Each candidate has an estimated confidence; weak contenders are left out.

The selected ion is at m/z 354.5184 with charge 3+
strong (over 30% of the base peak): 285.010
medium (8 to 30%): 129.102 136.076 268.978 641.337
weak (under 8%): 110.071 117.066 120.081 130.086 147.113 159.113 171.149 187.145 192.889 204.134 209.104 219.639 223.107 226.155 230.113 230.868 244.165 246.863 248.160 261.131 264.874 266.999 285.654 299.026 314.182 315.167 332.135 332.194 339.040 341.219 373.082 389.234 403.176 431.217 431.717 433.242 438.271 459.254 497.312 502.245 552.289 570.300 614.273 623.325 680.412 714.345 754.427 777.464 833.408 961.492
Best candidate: GSYLAHTQGK 99%
Formula: C46H72N14O15
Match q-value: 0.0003
Protein match: Splicing factor 3A subunit 2 (SF3A2, Q15428)
Position in protein: 67-76
Protein's organism: Homo sapiens
Measured neutral mass: 1060.533 Da
Residues whose order the peaks leave open: G1-Y3
Explained peaks: imm. Y 136.076; y6 641.337; y1-H2O 129.102; y7 754.427; imm. H 110.071; y4 433.242; y5-H2O 552.289; y1-NH3 130.086; y5²⁺ 285.654; y6-H2O 623.325; y5 570.300; y1 147.113; y3 332.194; y3-H2O 314.182; y2 204.134; y3-NH3 315.167; a2 117.066
Probable second peptide in the scan: ATLPKNPPPK [z=3] - y2 244.165; y3 341.219; y4 438.271; y6 680.412; y7 777.464

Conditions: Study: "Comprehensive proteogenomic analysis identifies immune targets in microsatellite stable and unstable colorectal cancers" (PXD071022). Organism(s): Homo sapiens. Experimental condition: material: primary tumor tissue (colon); clinical group: gastrointestinal stromal tumor; extract: HLA class I peptides (W6/32 immunoprecipitation). Note that the peptides were measured with no protease digestion. Acquisition instrument: Orbitrap Ascend.